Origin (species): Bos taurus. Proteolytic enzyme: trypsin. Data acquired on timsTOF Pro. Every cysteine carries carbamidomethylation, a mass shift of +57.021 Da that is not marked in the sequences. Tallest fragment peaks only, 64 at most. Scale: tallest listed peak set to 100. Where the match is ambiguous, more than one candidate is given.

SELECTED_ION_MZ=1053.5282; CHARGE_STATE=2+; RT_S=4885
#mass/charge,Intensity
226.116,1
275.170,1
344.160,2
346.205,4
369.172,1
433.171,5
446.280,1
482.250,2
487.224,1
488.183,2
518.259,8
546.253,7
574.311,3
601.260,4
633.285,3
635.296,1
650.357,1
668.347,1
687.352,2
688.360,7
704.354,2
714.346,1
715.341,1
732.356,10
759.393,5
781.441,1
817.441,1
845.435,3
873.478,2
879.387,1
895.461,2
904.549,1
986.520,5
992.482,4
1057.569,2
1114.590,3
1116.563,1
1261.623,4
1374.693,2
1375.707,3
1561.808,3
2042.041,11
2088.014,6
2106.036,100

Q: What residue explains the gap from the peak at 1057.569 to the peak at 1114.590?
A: The residue matching the gap of 57.021 is glycine (G), residue mass 57.021.

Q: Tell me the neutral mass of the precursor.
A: (m/z − 1.00728) × 2 = 2105.042 Da.

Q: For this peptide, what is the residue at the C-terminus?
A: Lysine, i.e. K.

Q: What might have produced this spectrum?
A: M(ox)GIDISVLM(ox)GANIANEVAAGK
Chance of being right: 99%
Other candidates: none in contention

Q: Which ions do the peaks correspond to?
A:
275.170 → y3
346.205 → y4
369.172 → b4-64
433.171 → b4
518.259 → a5
546.253 → b5
574.311 → y6
633.285 → b6
688.360 → y7
714.346 → b7-18
732.356 → b7
759.393 → y8
781.441 → b8-64
817.441 → a8
845.435 → b8
986.520 → y10
992.482 → b9
1057.569 → y11
1114.590 → y12
1261.623 → y13
1374.693 → y14
1375.707 → y14 M+1
2106.036 → prec

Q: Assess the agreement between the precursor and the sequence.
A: Computed m/z 1053.5321, giving -3.7 ppm error.